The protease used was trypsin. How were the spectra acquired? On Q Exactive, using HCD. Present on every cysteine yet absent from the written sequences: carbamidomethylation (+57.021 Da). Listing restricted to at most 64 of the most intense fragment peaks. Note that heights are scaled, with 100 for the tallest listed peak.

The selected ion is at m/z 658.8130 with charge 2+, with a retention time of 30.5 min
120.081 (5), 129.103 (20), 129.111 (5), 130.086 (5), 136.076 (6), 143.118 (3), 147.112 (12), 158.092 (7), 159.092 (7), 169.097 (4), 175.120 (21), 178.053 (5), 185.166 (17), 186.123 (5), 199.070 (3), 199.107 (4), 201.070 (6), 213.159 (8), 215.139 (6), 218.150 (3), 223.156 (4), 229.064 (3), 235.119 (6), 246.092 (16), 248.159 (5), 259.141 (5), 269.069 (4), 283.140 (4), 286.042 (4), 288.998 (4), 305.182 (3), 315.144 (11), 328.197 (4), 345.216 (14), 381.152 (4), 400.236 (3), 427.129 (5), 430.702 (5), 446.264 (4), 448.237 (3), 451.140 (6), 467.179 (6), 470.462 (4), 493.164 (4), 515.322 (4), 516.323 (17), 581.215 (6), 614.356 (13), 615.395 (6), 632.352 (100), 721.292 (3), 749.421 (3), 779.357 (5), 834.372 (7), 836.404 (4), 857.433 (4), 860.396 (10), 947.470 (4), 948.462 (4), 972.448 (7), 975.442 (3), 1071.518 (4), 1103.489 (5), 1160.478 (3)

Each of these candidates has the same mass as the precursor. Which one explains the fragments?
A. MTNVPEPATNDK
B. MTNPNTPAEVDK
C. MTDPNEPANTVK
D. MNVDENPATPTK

Candidate D. In terms of matched b and y ions, the counts are 1 for A, 1 for B, 1 for C and 9 for D.

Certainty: confident
Peak annotations: 147.112 -> y1; 248.159 -> y2; 345.216 -> y3; 446.264 -> y4; 614.356 -> y6; 857.433 -> y8; 972.448 -> y9; 1071.518 -> y10; 246.092 -> b2; 129.103 -> y1-H2O; 130.086 -> y1-NH3; 229.064 -> b2-NH3